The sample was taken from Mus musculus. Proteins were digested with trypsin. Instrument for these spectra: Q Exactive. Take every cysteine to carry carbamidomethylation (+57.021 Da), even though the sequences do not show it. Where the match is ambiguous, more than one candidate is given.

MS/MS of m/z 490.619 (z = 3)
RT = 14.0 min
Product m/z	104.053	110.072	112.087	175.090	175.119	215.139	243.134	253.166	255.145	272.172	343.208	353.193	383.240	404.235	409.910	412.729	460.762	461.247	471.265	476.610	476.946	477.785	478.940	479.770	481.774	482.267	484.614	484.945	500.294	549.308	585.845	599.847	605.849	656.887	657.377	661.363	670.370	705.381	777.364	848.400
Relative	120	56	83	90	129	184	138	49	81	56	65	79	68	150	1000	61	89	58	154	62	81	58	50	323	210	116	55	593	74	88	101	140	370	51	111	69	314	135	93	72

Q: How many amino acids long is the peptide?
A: 12 residues in total.

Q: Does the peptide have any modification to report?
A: None.

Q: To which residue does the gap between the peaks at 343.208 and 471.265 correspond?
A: It works out to 128.057, which fits glutamine (Q) (residue mass 128.059).

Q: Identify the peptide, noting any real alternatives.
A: LELRPRPHQAPR, probability 0.99

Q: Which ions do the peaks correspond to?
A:
ion	m/z
imm. H	110.072
imm. R-NH3	112.087
y1	175.119
a2	215.139
b2	243.134
y2-NH3	255.145
y2	272.172
y3	343.208
y6^2+	353.193
b6^2+	383.240
y10^3+	409.910
y4	471.265
y8^2+	479.770
prec-H2O^3+	484.614
prec-NH3^3+	484.945
b8^2+	500.294
y9-NH3^2+	549.308
b10^2+	599.847
y10-NH3^2+	605.849
y11-NH3^2+	670.370
y6	705.381